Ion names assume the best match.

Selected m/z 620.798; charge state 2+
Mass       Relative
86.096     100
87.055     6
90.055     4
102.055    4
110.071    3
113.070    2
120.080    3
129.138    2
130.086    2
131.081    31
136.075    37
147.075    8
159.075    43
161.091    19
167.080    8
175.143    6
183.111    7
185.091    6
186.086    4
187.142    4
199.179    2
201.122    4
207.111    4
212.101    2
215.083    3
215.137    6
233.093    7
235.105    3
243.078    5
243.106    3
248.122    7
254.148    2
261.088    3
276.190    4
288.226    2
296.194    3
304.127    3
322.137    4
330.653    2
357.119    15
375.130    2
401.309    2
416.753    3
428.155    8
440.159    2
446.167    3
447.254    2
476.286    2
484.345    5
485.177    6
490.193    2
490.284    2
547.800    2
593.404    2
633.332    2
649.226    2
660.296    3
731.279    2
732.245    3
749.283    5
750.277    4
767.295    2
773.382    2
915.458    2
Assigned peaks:
m/z 90.055: y1+ +A
m/z 161.091: y2+ +A
m/z 248.122: y3+ +S
m/z 261.088: b2+ +EM
m/z 375.130: b3+ +N
m/z 446.167: b4+ +A
m/z 767.295: b7+ +GYT
m/z 243.078: b2-H2O+
m/z 357.119: b3-H2O+
m/z 428.155: b4-H2O+
m/z 485.177: b5-H2O+
m/z 649.226: b6-NH3+
m/z 749.283: b7-H2O+
m/z 750.277: b7-NH3+
m/z 102.055: a1+
m/z 233.093: a2+
m/z 131.081: SA-CO internal
m/z 159.075: SA internal
m/z 183.111: IS-H2O internal
m/z 186.086: NA internal
m/z 187.142: TL-CO internal
m/z 201.122: IS internal
m/z 215.137: TL internal
m/z 243.106: NAG internal
m/z 304.127: GYT-H2O internal
m/z 322.137: GYT internal
m/z 86.096: immonium L/I
m/z 87.055: immonium N
m/z 136.075: immonium Y
Ranking: {"EMNAGYTLISAA": "99%"}
Elemental formula: C53H85N13O19S
Theoretical neutral mass: 1239.5805 Da
Explained intensity: 77%
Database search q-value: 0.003
Precursor neutral mass: 1239.581 Da
Termini: one end was not made by the enzyme
Residues the ladder does not order: E1-M2, G5-T7

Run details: Digestion enzyme: trypsin. Fragmentation | HCD.